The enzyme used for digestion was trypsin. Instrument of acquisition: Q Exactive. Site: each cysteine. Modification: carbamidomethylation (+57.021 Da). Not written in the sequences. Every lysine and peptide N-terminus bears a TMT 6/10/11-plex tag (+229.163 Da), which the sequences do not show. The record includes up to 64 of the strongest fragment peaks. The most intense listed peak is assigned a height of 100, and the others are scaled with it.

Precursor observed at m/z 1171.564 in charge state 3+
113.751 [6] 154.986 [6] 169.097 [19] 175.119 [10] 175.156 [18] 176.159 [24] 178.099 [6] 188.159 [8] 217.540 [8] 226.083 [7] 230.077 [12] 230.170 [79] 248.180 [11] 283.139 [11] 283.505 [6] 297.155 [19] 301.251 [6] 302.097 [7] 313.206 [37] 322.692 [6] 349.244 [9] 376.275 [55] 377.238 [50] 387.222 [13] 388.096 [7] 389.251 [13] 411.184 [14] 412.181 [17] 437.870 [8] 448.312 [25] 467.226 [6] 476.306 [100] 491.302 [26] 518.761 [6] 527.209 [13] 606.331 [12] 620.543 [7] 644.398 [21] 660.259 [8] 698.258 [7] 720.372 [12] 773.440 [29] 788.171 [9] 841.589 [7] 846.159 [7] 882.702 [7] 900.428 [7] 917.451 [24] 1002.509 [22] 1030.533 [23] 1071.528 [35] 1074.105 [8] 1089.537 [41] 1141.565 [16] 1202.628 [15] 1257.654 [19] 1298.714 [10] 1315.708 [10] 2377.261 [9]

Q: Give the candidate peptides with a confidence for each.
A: FVPAENDSILMNPAQDGEVQLS[Phospho]QNDDK (confidence 99%)

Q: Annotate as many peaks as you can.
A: 169.097 int PA, 230.077 int ND, 230.170 cleaved tag, 283.139 int NPA, 297.155 int PAQ, 302.097 int DGE, 349.244 a1, 376.275 y1, 377.238 b1, 412.181 int PAEN, 448.312 a2, 476.306 b2, 491.302 y2, 527.209 int PAEND, 606.331 y3, 644.398 b4, 720.372 y4, 773.440 b5, 917.451 y6-H3PO4, 1002.509 b7, 1030.533 y7-H3PO4, 1071.528 b8-H2O, 1089.537 b8, 1202.628 b9, 1257.654 y9-H3PO4, 1315.708 b10